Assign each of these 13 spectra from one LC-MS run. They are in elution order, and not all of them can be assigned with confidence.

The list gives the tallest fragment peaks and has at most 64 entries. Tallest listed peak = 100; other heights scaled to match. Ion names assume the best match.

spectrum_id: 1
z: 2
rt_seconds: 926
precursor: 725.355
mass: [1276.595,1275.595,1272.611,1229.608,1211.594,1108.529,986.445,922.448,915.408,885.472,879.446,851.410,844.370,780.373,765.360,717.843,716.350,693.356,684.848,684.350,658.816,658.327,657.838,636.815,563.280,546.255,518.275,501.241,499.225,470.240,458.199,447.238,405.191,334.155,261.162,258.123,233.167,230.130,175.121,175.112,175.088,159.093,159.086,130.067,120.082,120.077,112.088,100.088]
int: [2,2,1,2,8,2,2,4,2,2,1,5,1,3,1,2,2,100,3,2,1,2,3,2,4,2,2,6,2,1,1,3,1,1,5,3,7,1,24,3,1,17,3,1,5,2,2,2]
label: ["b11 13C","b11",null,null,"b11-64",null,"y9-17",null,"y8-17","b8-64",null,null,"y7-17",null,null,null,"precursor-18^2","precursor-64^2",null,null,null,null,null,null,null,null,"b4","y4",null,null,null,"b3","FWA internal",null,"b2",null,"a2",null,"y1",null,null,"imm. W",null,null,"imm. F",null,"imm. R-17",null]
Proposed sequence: LFWAAGM(ox)RPNDR
Match probability: 90%
Mods: oxidation on M7
Elemental formula: C64H96N20O17S
Calculated monoisotopic mass: 1448.6983 Da
Cleavages seen: 5 of 11
Protein's organism: Acetivibrio thermocellus
Precursor neutral mass: 1448.695 Da
Stretches of unproven order: L1-F2, A5-R8, P9-D11

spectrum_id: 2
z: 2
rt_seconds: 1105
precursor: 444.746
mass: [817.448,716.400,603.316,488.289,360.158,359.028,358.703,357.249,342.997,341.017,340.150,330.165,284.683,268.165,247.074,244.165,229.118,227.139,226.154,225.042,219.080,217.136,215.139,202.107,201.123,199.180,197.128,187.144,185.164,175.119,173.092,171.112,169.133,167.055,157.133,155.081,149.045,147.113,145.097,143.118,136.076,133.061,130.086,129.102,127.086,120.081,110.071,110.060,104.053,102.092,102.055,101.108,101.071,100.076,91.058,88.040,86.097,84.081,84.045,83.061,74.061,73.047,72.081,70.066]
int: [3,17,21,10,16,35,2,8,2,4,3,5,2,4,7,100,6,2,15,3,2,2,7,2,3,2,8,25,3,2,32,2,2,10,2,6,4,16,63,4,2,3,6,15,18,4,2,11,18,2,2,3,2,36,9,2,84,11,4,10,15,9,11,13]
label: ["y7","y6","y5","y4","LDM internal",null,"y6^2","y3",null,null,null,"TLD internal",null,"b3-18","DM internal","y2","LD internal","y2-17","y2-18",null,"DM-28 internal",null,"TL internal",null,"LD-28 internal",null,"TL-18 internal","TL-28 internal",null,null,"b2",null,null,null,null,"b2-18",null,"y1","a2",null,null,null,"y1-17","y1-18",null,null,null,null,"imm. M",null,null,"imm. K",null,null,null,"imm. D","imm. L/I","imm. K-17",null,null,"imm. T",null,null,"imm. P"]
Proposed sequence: ATLDMLPK
Match probability: 99%
Mods: none
Elemental formula: C39H69N9O12S
Calculated monoisotopic mass: 887.4786 Da
Cleavages seen: 7 of 7
Protein's organism: Acetivibrio thermocellus
Precursor neutral mass: 887.477 Da
Stretches of unproven order: none

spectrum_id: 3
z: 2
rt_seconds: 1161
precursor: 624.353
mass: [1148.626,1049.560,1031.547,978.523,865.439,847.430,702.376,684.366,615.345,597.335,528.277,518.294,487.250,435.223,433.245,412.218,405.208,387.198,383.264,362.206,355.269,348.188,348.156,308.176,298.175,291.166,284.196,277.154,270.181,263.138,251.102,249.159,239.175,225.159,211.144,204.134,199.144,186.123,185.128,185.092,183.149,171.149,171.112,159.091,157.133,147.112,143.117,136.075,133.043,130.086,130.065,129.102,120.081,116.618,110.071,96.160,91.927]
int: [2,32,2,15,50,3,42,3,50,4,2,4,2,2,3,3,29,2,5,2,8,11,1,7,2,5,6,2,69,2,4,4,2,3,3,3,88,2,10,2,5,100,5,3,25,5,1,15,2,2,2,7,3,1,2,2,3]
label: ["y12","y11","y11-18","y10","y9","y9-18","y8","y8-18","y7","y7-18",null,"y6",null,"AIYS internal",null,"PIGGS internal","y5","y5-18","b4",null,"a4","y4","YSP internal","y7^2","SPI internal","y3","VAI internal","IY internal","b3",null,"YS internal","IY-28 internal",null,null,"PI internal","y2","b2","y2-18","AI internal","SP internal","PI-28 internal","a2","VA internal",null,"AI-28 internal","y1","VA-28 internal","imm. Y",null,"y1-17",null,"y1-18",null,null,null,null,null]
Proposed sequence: VVAIYSPIGGSGK
Match probability: 99%
Mods: none
Elemental formula: C57H94N14O17
Calculated monoisotopic mass: 1246.6921 Da
Cleavages seen: 12 of 12
Protein's organism: Acetivibrio thermocellus
Precursor neutral mass: 1246.691 Da
Stretches of unproven order: none

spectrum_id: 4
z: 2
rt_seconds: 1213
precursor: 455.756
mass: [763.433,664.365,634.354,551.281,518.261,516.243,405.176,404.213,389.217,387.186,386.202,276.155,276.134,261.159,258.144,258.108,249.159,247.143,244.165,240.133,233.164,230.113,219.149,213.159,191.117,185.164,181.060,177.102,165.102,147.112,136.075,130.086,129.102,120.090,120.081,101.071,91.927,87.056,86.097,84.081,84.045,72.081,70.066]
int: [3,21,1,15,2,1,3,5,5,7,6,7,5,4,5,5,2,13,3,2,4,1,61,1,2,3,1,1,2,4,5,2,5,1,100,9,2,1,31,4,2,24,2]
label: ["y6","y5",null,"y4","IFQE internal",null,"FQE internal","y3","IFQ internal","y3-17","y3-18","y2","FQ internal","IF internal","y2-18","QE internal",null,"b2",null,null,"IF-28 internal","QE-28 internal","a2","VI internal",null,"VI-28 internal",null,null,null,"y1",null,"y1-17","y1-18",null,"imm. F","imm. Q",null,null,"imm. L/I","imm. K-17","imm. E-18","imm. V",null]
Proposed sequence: FVIFQEK
Match probability: 99%
Mods: none
Elemental formula: C45H67N9O11
Calculated monoisotopic mass: 909.4960 Da
Cleavages seen: 6 of 6
Protein's organism: Acetivibrio thermocellus
Precursor neutral mass: 909.497 Da
Stretches of unproven order: none

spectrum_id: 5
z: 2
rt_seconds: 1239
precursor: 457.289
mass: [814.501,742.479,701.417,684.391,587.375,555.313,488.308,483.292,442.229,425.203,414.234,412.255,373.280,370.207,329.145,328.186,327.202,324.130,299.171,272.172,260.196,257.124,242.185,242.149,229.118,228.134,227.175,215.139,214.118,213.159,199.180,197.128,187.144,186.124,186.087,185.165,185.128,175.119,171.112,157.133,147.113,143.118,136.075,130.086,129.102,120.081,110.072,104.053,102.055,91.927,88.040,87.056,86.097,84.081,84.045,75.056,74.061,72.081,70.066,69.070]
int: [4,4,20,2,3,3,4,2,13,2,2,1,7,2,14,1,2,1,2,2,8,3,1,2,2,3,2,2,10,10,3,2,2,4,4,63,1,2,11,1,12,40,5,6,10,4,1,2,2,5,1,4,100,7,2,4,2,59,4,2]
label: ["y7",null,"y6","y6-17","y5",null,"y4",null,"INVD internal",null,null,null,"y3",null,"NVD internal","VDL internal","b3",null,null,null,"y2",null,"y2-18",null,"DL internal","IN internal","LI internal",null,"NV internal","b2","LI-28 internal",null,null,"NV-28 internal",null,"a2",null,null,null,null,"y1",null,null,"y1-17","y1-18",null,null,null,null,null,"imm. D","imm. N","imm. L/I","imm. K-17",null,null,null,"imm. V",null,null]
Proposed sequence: VINVDLIK
Match probability: 99%
Mods: none
Elemental formula: C42H76N10O12
Calculated monoisotopic mass: 912.5644 Da
Cleavages seen: 7 of 7
Protein's organism: Acetivibrio thermocellus
Precursor neutral mass: 912.563 Da
Stretches of unproven order: none

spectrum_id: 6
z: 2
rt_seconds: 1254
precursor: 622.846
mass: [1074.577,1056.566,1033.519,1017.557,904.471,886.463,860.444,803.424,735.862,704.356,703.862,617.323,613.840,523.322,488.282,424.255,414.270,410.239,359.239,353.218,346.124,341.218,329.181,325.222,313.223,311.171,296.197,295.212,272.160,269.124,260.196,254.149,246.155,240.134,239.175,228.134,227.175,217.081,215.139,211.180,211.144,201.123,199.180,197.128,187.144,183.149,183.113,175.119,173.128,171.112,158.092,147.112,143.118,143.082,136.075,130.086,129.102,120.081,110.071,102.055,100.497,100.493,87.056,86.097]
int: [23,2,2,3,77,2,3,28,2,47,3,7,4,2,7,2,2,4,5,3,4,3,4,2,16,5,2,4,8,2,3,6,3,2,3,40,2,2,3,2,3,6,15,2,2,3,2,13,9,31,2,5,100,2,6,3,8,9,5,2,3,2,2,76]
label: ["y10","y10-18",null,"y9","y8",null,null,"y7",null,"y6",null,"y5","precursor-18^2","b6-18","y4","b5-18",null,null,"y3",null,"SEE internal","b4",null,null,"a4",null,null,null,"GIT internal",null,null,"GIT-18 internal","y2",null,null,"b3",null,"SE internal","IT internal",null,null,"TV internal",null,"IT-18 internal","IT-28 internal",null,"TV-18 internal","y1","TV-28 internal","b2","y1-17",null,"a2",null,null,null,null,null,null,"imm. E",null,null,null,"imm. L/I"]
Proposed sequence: GIGITVSEEIAR
Match probability: 99%
Mods: none
Elemental formula: C53H93N15O19
Calculated monoisotopic mass: 1243.6772 Da
Cleavages seen: 10 of 11
Protein's organism: Coprothermobacter proteolyticus
Precursor neutral mass: 1243.677 Da
Stretches of unproven order: G1-I2

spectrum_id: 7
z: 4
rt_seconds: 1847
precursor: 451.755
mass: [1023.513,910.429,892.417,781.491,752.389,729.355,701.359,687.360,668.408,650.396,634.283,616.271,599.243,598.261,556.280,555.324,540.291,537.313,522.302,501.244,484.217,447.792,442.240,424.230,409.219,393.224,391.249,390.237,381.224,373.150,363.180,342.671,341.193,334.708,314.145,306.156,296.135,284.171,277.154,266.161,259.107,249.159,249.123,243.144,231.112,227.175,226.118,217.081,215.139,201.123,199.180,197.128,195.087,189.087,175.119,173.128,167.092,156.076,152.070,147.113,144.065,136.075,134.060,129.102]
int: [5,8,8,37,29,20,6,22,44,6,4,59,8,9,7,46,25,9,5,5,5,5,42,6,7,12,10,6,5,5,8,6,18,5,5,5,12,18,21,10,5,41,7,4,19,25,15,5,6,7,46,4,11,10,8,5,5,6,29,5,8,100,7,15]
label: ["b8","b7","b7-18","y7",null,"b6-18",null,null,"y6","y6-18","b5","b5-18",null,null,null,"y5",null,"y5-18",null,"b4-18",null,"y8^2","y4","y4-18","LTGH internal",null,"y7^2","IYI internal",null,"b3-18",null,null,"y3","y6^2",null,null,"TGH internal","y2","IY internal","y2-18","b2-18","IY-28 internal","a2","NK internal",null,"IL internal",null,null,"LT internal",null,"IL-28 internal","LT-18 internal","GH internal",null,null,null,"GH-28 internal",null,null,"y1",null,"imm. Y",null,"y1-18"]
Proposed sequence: EFNKDIYILLLTGHK
Match probability: 99%
Mods: none
Elemental formula: C85H134N20O23
Calculated monoisotopic mass: 1802.9931 Da
Cleavages seen: 9 of 14
Protein's organism: Acetivibrio thermocellus
Precursor neutral mass: 1802.991 Da
Stretches of unproven order: E1-D5, I6-Y7

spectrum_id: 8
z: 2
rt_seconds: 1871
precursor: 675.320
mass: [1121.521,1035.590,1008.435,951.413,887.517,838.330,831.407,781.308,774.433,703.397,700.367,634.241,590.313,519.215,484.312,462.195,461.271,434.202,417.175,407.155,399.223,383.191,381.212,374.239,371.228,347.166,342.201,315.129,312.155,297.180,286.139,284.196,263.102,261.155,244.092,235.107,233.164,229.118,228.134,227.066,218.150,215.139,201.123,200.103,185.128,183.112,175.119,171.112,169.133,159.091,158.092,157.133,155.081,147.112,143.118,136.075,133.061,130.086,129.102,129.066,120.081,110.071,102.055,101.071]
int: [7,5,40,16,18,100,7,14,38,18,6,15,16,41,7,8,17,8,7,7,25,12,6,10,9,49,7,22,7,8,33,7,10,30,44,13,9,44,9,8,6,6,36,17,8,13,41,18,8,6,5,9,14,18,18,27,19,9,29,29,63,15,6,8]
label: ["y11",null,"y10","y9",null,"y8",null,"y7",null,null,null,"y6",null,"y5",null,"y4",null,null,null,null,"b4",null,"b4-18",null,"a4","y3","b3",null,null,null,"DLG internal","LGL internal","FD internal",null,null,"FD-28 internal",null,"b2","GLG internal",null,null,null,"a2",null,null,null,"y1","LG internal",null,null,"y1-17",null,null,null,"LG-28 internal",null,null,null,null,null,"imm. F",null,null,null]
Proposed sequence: LDLGLGFDGDGDR
Match probability: 50%
Not ruled out: LDLGIGFDGDGDR (prob. 50%)
Precursor neutral mass: 1348.625 Da

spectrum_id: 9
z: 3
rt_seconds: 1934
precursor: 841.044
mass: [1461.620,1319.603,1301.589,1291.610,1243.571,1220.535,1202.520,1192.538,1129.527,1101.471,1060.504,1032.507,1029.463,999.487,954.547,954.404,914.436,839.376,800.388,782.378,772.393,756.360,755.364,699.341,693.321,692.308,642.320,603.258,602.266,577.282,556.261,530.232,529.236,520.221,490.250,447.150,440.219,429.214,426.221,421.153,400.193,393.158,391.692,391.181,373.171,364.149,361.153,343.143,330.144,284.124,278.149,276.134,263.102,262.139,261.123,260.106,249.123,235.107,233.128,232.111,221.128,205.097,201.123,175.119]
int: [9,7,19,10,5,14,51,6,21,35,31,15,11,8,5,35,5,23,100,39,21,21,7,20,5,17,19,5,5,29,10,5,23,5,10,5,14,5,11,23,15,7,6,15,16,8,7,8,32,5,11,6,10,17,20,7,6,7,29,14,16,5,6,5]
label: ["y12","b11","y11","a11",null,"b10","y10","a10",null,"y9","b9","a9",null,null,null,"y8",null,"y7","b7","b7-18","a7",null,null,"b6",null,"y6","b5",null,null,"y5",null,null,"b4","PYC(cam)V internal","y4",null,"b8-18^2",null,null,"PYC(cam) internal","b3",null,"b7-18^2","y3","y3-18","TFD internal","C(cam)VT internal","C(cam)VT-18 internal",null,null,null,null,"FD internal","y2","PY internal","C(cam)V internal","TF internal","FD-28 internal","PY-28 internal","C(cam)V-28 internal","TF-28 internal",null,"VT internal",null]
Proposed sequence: RQDEIGTPYC(cam)VTFDFDSVEDK
Match probability: 99%
Mods: carbamidomethylation on C10
Elemental formula: C109H161N27O40S
Calculated monoisotopic mass: 2520.1115 Da
Cleavages seen: 16 of 20
Protein's organism: Thermoclostridium stercorarium
Precursor neutral mass: 2520.110 Da
Stretches of unproven order: R1-D3, P8-Y9, D20-K21

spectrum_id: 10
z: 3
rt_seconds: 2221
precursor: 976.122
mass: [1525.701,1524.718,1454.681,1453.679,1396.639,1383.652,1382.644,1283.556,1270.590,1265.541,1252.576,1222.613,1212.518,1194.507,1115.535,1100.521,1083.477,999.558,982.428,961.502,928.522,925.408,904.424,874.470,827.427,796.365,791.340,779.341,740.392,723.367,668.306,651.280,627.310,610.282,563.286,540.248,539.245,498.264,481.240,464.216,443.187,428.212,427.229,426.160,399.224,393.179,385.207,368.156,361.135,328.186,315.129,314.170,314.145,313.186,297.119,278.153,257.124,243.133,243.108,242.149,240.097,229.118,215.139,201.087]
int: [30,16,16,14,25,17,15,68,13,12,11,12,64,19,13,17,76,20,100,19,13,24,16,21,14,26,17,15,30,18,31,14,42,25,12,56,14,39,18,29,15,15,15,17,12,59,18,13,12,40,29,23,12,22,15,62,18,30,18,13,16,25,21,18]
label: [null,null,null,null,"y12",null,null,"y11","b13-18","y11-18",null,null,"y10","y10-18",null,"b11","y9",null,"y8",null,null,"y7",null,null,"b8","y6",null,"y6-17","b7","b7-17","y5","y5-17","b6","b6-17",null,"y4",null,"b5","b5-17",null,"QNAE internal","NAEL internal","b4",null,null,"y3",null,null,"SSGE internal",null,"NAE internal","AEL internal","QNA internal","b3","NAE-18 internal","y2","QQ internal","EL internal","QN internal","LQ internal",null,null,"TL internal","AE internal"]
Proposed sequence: ALQNAELSSGESTLELAETGEQQFDMK
Match probability: 99%
Mods: none
Elemental formula: C122H196N32O49S
Calculated monoisotopic mass: 2925.3550 Da
Cleavages seen: 18 of 26
Protein's organism: Coprothermobacter proteolyticus
Precursor neutral mass: 2925.344 Da
Stretches of unproven order: A1-Q3, S9-E11, S12-E15, M26-K27

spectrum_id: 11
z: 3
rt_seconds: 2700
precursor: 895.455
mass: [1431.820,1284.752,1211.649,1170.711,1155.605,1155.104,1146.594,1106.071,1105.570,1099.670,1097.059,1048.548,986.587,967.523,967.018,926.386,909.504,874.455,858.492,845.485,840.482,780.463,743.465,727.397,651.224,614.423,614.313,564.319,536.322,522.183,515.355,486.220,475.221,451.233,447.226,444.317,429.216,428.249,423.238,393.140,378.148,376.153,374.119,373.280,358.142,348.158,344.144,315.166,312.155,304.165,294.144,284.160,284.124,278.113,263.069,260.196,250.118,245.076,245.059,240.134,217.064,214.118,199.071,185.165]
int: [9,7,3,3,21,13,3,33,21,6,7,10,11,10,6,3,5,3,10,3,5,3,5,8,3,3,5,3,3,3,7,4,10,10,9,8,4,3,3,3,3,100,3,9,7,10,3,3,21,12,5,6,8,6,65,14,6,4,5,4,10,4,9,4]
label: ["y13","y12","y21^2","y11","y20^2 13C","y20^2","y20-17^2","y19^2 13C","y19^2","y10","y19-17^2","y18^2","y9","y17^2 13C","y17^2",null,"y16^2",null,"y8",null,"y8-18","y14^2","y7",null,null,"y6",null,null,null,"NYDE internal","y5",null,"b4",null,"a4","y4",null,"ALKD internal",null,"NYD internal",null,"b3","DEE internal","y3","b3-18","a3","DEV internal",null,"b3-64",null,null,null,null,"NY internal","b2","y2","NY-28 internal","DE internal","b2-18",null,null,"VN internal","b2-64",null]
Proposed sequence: M(ox)DLVNYDEEKFNALKDEVAALIK
Match probability: 99%
Mods: oxidation on M1
Elemental formula: C119H190N28O40S
Calculated monoisotopic mass: 2683.3415 Da
Cleavages seen: 19 of 22
Protein's organism: Methanothermobacter thermautotrophicus
Precursor neutral mass: 2683.343 Da
Stretches of unproven order: M1-D2, I22-K23

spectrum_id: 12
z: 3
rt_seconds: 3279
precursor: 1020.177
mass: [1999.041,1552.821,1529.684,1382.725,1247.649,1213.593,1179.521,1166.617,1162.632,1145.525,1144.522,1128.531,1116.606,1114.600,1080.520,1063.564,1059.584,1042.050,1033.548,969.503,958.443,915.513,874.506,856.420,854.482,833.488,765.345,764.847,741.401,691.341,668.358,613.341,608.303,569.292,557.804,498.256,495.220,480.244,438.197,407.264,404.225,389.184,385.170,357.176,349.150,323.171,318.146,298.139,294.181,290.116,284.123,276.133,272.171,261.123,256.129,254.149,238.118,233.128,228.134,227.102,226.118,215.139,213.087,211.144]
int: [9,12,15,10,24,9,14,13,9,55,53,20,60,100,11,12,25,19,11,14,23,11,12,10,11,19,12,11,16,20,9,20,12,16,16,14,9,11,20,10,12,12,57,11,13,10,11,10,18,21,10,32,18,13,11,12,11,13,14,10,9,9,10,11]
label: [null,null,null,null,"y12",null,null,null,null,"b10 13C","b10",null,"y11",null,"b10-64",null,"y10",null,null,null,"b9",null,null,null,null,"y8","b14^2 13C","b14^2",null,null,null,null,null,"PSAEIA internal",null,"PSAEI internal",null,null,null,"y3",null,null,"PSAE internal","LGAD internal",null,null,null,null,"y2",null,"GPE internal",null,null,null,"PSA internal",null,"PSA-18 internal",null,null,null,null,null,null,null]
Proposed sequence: HLGADM(ox)VFAWPSAEIAVMGPEGAANIIFK
Match probability: 90%
Mods: oxidation on M6
Elemental formula: C140H212N34O39S2
Calculated monoisotopic mass: 3057.5092 Da
Cleavages seen: 9 of 28
Protein's organism: Acetivibrio thermocellus
Precursor neutral mass: 3057.509 Da
Stretches of unproven order: H1-A9, P11-E14, I15-V17, P20-E21, G22-I26, F28-K29

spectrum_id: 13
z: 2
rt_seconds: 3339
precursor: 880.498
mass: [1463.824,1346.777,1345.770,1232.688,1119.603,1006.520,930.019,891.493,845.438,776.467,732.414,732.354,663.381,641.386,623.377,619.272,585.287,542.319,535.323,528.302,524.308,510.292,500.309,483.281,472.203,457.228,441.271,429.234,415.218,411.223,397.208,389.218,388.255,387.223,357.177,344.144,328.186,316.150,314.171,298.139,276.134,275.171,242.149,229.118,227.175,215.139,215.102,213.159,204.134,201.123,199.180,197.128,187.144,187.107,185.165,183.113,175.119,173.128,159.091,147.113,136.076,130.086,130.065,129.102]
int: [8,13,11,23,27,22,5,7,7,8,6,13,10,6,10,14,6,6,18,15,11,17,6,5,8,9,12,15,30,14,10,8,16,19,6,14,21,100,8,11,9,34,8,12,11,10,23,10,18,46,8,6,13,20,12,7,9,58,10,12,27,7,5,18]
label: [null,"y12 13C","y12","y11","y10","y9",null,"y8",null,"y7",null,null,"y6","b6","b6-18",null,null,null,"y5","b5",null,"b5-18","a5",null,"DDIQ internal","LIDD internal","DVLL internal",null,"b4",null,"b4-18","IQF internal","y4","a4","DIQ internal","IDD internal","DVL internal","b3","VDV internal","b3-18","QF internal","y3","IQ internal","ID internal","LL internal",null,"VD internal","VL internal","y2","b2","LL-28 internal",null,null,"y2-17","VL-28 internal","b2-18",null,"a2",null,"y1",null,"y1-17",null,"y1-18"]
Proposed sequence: TVDVLLIDDIQFIAGK
Match probability: 99%
Mods: none
Elemental formula: C81H134N18O25
Calculated monoisotopic mass: 1758.9768 Da
Cleavages seen: 14 of 15
Protein's organism: Coprothermobacter proteolyticus
Precursor neutral mass: 1758.981 Da
Stretches of unproven order: T1-V2

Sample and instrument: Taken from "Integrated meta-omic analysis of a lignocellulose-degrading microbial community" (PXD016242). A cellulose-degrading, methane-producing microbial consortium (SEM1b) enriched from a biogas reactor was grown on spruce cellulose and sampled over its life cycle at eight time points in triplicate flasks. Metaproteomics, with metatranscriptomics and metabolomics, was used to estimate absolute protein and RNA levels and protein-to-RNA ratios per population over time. Experimental condition: organism: SEM1b microbial consortium (Ruminiclostridium thermocellum, Coprothermobacter proteolyticus, Methanothermobacter thermautotrophicus and others); material: cells from culture; medium: spruce cellulose medium; time: 18 h. Protein digestion was performed with trypsin. Peptides were fragmented with HCD and the spectra were recorded on Q Exactive.